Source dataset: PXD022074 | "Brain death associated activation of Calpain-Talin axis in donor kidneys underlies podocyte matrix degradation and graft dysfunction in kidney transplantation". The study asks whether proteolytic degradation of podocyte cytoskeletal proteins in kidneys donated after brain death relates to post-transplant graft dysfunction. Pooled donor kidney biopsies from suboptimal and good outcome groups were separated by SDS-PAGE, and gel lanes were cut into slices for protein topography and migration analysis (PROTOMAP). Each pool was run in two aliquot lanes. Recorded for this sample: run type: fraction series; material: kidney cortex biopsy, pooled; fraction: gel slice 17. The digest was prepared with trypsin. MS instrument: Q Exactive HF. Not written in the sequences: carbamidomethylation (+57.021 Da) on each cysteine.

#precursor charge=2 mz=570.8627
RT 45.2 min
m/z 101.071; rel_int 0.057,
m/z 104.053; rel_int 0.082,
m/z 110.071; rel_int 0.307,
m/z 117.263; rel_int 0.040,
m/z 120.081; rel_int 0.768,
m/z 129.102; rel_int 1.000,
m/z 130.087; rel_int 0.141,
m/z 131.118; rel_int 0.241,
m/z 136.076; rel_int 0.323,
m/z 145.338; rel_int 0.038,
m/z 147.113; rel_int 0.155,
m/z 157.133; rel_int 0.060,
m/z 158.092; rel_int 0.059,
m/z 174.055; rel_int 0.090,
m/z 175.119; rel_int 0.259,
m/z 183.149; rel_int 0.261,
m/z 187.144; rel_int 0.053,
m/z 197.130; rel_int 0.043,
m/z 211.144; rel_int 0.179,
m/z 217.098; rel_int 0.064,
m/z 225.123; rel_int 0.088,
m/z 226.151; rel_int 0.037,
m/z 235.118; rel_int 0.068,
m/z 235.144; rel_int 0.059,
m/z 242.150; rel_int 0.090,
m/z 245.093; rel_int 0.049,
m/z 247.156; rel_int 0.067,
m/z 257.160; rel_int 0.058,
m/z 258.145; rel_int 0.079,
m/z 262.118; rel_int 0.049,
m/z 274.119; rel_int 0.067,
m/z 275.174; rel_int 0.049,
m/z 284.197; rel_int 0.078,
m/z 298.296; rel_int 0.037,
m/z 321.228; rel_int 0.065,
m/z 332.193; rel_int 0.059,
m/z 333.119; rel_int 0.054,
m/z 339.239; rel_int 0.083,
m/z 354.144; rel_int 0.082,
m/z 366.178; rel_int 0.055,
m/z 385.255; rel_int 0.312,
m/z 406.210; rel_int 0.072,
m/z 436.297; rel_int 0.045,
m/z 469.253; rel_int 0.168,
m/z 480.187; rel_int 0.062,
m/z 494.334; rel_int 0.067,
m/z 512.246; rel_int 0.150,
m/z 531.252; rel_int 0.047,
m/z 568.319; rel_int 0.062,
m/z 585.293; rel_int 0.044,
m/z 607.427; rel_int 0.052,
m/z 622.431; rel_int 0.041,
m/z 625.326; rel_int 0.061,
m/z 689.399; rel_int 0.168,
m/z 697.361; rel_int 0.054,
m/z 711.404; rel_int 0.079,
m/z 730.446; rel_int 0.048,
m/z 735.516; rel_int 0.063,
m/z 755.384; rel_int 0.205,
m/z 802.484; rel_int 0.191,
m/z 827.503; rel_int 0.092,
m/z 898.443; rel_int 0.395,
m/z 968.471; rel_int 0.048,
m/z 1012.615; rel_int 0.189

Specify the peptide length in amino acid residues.
10 residues.

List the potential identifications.
KPIIGILMQK 0.99

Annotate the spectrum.
147.11: y1, 275.17: y2, 406.21: y3, 689.40: y6, 802.48: y7, 1012.62: y9, 226.15: b2, 339.24: b3, 622.43: b6, 735.52: b7, 129.10: y1-18, 130.09: y1-17, 257.16: y2-18, 258.15: y2-17, 321.23: b3-18, 101.07: immonium Q, 104.05: immonium M